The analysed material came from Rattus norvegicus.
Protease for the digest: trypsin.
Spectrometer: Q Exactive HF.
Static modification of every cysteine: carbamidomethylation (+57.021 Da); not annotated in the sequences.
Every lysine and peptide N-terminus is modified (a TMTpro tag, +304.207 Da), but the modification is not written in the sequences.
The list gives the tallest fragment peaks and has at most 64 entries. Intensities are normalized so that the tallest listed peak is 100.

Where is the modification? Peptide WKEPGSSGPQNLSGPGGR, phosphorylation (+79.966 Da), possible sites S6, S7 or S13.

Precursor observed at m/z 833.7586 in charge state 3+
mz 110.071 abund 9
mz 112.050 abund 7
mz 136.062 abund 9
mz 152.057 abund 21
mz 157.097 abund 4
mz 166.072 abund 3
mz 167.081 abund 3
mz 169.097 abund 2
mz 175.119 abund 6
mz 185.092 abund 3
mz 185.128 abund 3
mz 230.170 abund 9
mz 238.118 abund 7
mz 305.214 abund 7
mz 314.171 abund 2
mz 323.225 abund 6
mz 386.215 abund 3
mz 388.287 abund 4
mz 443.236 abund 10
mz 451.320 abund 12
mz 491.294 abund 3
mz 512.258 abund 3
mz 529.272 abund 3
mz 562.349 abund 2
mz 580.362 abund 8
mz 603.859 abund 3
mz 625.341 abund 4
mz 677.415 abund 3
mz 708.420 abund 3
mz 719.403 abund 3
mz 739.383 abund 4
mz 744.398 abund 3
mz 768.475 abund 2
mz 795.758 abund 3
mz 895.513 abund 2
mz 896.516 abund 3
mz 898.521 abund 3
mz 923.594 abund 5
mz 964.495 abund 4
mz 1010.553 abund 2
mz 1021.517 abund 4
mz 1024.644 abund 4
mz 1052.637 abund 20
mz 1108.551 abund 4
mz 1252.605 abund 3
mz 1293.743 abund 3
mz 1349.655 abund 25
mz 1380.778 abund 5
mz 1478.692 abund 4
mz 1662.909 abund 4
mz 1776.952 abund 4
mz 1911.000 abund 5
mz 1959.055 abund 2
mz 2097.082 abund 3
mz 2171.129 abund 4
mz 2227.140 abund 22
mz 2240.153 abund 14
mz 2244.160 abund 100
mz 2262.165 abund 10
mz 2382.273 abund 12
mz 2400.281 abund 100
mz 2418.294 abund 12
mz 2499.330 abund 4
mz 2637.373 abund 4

Supporting ion data: b7 at 1380.778, b10 at 1662.909 and b11 at 1776.952. Fit: S13, not S7. The fragment evidence, b7 at 1380.778, b10 at 1662.909 and b11 at 1776.952, agrees with S13 but not with S6. The position is S13, as in WKEPGSSGPQNLS[+79.9663]GPGGR.

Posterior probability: 99%
Fragment assignments:
- 175.119: y1 +R
- 386.215: y4 +PGG
- 443.236: y5 +G
- 491.294: b1 +W
- 923.594: b2 +K
- 1052.637: b3 +E
- 603.859: b5 2+ +PG
- 1293.743: b6 +S
- 1380.778: b7 +S
- 719.403: b8 2+ +G
- 1662.909: b10 +PQ
- 1776.952: b11 +N
- 512.258: y6-H3PO4
- 625.341: y7-H3PO4
- 739.383: y8-H3PO4
- 964.495: y10-H3PO4
- 1021.517: y11-H3PO4
- 1108.551: y12-H3PO4
- 1252.605: y14-H3PO4
- 1349.655: y15-H3PO4
- 1478.692: y16-H3PO4
- 1911.000: y17-H3PO4
- 1959.055: b13-H3PO4
- 1024.644: a3
- 305.214: cleaved tag